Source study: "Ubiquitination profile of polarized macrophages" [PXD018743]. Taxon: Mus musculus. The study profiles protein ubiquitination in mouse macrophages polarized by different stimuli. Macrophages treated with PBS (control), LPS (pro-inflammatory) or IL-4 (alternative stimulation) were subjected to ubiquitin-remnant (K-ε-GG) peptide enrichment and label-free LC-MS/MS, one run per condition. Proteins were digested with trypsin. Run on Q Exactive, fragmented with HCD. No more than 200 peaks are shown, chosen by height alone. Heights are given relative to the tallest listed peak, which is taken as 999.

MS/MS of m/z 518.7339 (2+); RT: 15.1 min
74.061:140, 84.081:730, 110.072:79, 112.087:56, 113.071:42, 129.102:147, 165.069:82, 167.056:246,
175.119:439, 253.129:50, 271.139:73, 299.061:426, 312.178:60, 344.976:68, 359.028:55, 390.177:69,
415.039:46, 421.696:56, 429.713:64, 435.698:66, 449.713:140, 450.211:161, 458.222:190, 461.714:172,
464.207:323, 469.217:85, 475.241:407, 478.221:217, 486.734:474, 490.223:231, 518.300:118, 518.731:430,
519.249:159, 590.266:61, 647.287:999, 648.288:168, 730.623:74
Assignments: [(175.12, "y_1 +R"), (312.18, "y_2 +H"), (475.24, "y_3 +Y"), (590.27, "y_4 +D"), (647.29, "y_5 +G"), (390.18, "b_2 +M[Oxidation]K[GG]"), (486.73, "parent-CH4SO++"), (518.73, "parent++"), (110.07, "imm(H)"), (112.09, "imm(R-NH3)"), (648.29, "y_5 13C")]
Assignment: M[Oxidation]K[GG]GDYHR
Estimated confidence: 99%
Monoisotopic mass: 1035.4556 Da; Cleavages seen: 5 of 6; Organism: Mus musculus; Residues the ladder does not order: M1-K2